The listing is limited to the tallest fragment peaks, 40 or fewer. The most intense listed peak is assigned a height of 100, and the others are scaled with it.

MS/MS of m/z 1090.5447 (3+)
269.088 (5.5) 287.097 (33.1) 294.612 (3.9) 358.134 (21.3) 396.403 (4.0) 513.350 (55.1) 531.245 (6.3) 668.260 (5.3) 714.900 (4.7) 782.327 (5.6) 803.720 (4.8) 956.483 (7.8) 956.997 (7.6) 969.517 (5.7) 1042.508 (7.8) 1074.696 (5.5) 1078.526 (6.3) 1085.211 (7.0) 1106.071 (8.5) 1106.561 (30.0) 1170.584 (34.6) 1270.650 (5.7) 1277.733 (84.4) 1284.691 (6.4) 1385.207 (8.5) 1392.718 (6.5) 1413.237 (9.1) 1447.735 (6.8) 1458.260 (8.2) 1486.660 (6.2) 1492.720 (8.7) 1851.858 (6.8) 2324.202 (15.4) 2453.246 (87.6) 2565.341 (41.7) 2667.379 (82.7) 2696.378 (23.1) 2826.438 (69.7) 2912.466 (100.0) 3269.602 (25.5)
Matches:
* DGNASGTTLLEALDC[+305.0682]ILPPTRPTDKPLR (about even)
Neutral mass: 3268.612 Da
Annotation: 513.35 = y4 | 1277.73 = y11 | 956.48 = y14(2+) | 1106.07 = y17(2+) | 1170.58 = y18(2+) | 2453.25 = y19 | 2667.38 = y21 | 1413.24 = y23(2+) | 2912.47 = y24 | 287.10 = b3 | 358.13 = b4 | 1447.74 = y24-H2O(2+) | 269.09 = b3-H2O | 3269.60 = parent

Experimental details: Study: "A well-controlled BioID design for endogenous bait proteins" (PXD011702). The sample was taken from Homo sapiens. Recorded for this sample: strain: HCT116; material: cells; treatment: doxorubicin and biotin; dose: doxorubicin 1 µM; biotin 50 µM; time: 24 h; medium: McCoy's 5A with dialyzed FBS; extract: streptavidin enrichment of biotinylated proteins. Enzyme: trypsin. Instrument: Q Exactive. Processing: isotope clusters collapsed and converted to charge 1; other peaks left as measured.